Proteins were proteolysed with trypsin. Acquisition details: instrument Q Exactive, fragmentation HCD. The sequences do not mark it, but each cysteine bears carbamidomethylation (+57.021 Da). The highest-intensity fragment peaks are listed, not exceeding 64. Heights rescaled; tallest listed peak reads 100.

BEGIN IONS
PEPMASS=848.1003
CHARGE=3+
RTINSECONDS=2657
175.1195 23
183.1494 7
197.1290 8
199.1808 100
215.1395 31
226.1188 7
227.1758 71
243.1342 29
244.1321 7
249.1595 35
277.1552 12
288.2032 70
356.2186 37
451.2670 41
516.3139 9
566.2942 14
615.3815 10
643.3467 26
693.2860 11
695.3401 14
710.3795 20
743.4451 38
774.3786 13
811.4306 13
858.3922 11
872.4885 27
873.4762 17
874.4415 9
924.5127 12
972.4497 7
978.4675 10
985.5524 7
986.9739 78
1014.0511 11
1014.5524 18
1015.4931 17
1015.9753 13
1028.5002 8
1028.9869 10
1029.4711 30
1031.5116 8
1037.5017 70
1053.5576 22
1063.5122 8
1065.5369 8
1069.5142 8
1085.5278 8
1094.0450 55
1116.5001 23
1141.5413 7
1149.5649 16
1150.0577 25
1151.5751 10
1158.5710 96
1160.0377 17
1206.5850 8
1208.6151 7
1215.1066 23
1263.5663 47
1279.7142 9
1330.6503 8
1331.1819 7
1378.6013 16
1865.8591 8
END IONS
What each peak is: 175.1195 (y1) | 197.1290 (internal-IT-H2O) | 199.1808 (a2) | 215.1395 (internal-IT) | 227.1758 (b2) | 243.1342 (internal-LE) | 249.1595 (internal-YL-CO) | 277.1552 (internal-YL) | 288.2032 (y2) | 356.2186 (b3) | 451.2670 (y3) | 566.2942 (y4) | 695.3401 (y5) | 858.3922 (y6) | 972.4497 (y7) | 978.4675 (y16-NH3++) | 986.9739 (y16++) | 1028.5002 (y17-H2O++) | 1028.9869 (y17-NH3++) | 1029.4711 (y8) | 1037.5017 (y17++) | 1085.5278 (y18-NH3++) | 1094.0450 (y18++) | 1116.5001 (y9) | 1149.5649 (y19-H2O++) | 1150.0577 (y19-NH3++) | 1158.5710 (y19++) | 1206.5850 (y20-NH3++) | 1215.1066 (y20++) | 1263.5663 (y10) | 1279.7142 (b11) | 1378.6013 (y11)
Hits:
1. ILEITPERVIDFSGNYEDYLR, probability 99%
Mods: none
Calculated mass: 2541.2751 Da
Precursor mass error: +1.6 ppm
Bonds covered: 16 of 20
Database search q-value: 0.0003
Order not fixed by the main ion series: P6-I10